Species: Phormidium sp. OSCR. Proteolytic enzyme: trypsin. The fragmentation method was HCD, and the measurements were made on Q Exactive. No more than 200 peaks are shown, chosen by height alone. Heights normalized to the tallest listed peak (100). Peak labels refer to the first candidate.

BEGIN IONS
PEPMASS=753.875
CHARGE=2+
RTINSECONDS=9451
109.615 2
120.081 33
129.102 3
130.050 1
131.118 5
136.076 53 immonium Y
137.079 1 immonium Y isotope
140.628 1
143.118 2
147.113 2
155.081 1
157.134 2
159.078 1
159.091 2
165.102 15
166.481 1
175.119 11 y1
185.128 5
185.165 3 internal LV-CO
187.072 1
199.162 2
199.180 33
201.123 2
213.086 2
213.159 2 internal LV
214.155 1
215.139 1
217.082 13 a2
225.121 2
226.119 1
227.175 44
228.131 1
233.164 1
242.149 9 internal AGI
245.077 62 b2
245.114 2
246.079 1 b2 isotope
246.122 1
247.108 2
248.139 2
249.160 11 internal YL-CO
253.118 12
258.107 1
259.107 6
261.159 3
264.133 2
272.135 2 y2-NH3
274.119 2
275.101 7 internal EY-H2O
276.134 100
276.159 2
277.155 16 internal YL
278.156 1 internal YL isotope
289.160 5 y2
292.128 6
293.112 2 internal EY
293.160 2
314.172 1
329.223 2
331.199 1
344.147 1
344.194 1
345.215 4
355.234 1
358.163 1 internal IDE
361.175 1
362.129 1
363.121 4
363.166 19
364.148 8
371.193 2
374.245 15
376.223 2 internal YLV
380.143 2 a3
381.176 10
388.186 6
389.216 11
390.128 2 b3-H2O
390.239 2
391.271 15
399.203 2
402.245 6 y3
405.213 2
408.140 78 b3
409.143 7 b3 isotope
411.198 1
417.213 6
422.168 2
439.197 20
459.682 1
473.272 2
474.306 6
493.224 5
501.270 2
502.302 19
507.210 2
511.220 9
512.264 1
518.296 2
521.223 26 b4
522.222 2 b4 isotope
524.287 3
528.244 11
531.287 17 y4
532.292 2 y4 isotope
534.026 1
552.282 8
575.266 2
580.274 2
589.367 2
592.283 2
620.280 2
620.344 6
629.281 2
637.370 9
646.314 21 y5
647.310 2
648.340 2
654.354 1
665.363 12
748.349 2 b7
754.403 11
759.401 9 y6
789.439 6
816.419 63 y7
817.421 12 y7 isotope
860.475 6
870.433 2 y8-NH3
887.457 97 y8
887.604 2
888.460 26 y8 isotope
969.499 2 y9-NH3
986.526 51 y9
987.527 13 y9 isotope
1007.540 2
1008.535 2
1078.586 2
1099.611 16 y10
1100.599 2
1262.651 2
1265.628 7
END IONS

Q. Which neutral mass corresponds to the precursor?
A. The neutral mass is 1505.735 Da, from (m/z − 1.00728) × 2.

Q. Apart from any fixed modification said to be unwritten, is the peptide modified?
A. No, none to report.

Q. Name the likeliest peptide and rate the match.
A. DEYLVAGIDEINR - secure, 99%

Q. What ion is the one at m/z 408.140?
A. That's b3 at m/z 408.140, in other words the first 3 residues (DEY), charge 1+.

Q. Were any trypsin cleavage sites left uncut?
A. No.